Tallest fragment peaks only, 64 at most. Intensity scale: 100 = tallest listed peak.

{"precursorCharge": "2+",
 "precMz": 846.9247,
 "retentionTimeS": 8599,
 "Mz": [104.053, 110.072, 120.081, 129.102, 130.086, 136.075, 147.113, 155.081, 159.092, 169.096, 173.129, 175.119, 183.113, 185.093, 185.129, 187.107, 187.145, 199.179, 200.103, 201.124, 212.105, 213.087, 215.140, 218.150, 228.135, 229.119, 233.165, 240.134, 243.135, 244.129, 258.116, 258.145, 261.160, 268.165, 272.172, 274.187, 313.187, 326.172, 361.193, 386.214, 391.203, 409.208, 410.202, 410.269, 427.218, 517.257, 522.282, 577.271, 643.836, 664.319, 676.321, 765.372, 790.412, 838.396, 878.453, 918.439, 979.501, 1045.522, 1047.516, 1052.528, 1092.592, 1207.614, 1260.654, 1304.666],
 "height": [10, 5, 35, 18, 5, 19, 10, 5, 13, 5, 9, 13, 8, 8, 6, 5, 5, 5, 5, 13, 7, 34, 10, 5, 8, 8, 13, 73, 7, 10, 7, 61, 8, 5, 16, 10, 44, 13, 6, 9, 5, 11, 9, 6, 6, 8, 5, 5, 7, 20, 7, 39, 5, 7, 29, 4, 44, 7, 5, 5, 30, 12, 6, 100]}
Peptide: LSGMPDLTLTFMNPR
Assignment confidence: confident, 99%
Also possible: -
Modified residues: none; Formula: C74H121N19O22S2; Intensity explained: 67%; From protein: MHD domain-containing protein (DPMN_056118, A0A9D4HR79); Position in protein: 213-227; Neutral mass: 1691.835 Da; Order not fixed by the main ion series: L1-S2
Fragment matches:
1304.666,y11
240.134,b3-H2O
258.145,b3
979.501,y8
765.372,y6
120.081,imm(F)
213.087,int. PD
1092.592,y9
878.453,y7
664.319,y5
272.172,y2
201.124,b2
175.119,y1
326.172,int. PDL
1207.614,y10
104.053,imm(M)
215.140,int. LT
386.214,y3
173.129,a2
517.257,y4
185.093,int. PD-CO
183.113,b2-H2O
229.119,int. DL
643.836,y11-H2O 2+
212.105,int. NP
427.218,int. PDLT
187.145,int. LT-CO

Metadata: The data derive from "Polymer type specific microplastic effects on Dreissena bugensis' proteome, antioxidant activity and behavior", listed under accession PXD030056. Origin (species): Dreissena rostriformis bugensis. Recorded for this sample: material: digestive gland. The protease here was trypsin. Mass spectrometer used: Q Exactive HF-X.